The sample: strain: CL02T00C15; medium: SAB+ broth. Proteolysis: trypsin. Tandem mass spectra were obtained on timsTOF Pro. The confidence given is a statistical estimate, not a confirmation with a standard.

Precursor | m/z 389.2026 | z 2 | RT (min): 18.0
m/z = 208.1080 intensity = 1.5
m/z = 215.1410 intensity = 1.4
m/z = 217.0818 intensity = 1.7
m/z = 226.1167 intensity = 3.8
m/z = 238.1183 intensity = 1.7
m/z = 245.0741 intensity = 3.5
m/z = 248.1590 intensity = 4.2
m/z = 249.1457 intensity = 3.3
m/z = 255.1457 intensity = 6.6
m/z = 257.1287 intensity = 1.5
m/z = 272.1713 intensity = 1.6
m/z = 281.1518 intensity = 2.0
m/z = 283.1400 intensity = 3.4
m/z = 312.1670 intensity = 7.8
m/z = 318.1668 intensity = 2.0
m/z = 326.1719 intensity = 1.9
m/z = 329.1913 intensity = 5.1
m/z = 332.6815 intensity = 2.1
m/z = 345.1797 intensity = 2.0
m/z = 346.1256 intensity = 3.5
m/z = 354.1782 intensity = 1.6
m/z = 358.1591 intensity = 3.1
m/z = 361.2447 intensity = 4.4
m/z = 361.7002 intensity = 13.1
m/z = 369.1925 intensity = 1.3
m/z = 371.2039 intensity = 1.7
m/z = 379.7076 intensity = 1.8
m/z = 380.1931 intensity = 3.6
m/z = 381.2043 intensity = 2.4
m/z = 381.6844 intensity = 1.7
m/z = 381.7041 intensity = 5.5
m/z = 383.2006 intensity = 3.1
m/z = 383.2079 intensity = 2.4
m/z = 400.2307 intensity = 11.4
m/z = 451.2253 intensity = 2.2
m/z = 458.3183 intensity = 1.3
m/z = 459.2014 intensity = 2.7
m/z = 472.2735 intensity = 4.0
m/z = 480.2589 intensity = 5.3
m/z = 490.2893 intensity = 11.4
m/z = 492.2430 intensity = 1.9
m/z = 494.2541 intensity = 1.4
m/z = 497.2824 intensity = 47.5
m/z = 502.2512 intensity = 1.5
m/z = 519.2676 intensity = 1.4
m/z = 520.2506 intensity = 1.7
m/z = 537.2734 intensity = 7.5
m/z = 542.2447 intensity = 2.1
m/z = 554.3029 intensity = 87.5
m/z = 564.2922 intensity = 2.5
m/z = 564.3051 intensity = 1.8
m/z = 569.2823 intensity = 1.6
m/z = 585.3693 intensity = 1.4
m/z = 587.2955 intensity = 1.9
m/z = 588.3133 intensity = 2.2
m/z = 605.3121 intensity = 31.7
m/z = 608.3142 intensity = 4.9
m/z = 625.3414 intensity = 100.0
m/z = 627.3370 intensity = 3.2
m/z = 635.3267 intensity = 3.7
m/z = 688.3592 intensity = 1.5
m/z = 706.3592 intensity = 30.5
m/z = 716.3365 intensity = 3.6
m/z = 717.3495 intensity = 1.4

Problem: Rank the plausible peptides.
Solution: {"ATDELTK": "99%"}

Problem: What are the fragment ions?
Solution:
248.16 → y2
361.24 → y3
380.19 → precursor-H2O^2
472.27 → y4-H2O
490.29 → y4
587.30 → y5-H2O
605.31 → y5
688.36 → y6-H2O
706.36 → y6

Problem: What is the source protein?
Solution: OmpH family outer membrane protein (FSA04_16420, A0A5C6K6X2), residues 58 to 64; the same sequence is also encoded elsewhere (other genes: 1).

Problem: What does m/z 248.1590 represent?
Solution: m/z 248.1590: y2, the last 2 residues (TK), charge 1+.

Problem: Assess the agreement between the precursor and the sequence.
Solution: Against the calculated m/z of 389.2031, the error is -1.2 ppm.

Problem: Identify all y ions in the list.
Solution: y2, y3, y4, y5 and y6.